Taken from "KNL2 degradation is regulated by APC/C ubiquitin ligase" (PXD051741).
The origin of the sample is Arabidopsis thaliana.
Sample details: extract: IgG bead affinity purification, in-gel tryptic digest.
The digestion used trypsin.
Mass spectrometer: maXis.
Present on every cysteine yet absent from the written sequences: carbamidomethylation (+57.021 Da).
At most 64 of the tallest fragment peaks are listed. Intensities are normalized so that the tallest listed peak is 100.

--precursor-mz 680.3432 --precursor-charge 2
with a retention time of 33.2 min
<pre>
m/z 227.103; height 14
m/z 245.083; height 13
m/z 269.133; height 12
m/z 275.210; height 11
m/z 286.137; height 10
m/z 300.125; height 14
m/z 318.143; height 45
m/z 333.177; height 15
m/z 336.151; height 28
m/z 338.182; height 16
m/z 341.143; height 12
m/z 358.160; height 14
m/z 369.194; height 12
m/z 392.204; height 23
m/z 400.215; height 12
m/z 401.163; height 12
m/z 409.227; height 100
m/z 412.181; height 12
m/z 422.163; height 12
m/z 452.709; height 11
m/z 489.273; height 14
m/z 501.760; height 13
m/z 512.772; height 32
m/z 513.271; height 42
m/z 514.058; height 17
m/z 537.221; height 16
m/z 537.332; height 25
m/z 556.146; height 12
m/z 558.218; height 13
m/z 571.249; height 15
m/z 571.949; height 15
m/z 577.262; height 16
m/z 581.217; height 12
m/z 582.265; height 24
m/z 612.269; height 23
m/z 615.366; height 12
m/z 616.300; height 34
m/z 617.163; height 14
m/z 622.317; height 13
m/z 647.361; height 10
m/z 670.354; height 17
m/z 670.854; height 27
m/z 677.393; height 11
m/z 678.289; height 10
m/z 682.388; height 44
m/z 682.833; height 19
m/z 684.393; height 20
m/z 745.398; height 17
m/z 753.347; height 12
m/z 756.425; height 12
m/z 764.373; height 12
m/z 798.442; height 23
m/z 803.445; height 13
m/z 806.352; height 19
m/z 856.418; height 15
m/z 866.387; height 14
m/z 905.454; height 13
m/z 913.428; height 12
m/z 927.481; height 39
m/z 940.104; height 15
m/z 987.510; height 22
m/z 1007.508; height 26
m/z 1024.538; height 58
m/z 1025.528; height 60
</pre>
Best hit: STFPENFKPHR
Conf.: very strong
Alternative assignments: none found
Elemental formula: C62H90N18O17
Precursor mass error: -0.9 ppm
Neutral mass: 1358.672 Da
Peptide ends: one end was not made by the enzyme
Annotated peaks:
<pre>
m/z 227.103; height 14; annotation unknown
m/z 245.083; height 13; annotation unknown
m/z 269.133; height 12; annotation unknown
m/z 275.210; height 11; annotation unknown
m/z 286.137; height 10; annotation unknown
m/z 300.125; height 14; annotation unknown
m/z 318.143; height 45; annotation b_3-H2O+
m/z 333.177; height 15; annotation unknown
m/z 336.151; height 28; annotation b_3+
m/z 338.182; height 16; annotation unknown
m/z 341.143; height 12; annotation unknown
m/z 358.160; height 14; annotation unknown
m/z 369.194; height 12; annotation unknown
m/z 392.204; height 23; annotation y_3-NH3+
m/z 400.215; height 12; annotation unknown
m/z 401.163; height 12; annotation unknown
m/z 409.227; height 100; annotation y_3+
m/z 412.181; height 12; annotation unknown
m/z 422.163; height 12; annotation unknown
m/z 452.709; height 11; annotation unknown
m/z 489.273; height 14; annotation unknown
m/z 501.760; height 13; annotation unknown
m/z 512.772; height 32; annotation y_8++
m/z 513.271; height 42; annotation unknown
m/z 514.058; height 17; annotation unknown
m/z 537.221; height 16; annotation unknown
m/z 537.332; height 25; annotation y_4+
m/z 556.146; height 12; annotation unknown
m/z 558.218; height 13; annotation unknown
m/z 571.249; height 15; annotation unknown
m/z 571.949; height 15; annotation unknown
m/z 577.262; height 16; annotation unknown
m/z 581.217; height 12; annotation unknown
m/z 582.265; height 24; annotation unknown
m/z 612.269; height 23; annotation unknown
m/z 615.366; height 12; annotation unknown
m/z 616.300; height 34; annotation unknown
m/z 617.163; height 14; annotation unknown
m/z 622.317; height 13; annotation unknown
m/z 647.361; height 10; annotation unknown
m/z 670.354; height 17; annotation unknown
m/z 670.854; height 27; annotation unknown
m/z 677.393; height 11; annotation unknown
m/z 678.289; height 10; annotation unknown
m/z 682.388; height 44; annotation unknown
m/z 682.833; height 19; annotation unknown
m/z 684.393; height 20; annotation y_5+
m/z 745.398; height 17; annotation unknown
m/z 753.347; height 12; annotation unknown
m/z 756.425; height 12; annotation unknown
m/z 764.373; height 12; annotation unknown
m/z 798.442; height 23; annotation y_6+
m/z 803.445; height 13; annotation unknown
m/z 806.352; height 19; annotation unknown
m/z 856.418; height 15; annotation unknown
m/z 866.387; height 14; annotation unknown
m/z 905.454; height 13; annotation unknown
m/z 913.428; height 12; annotation unknown
m/z 927.481; height 39; annotation y_7+
m/z 940.104; height 15; annotation unknown
m/z 987.510; height 22; annotation unknown
m/z 1007.508; height 26; annotation y_8-NH3+
m/z 1024.538; height 58; annotation y_8+
m/z 1025.528; height 60; annotation unknown
</pre>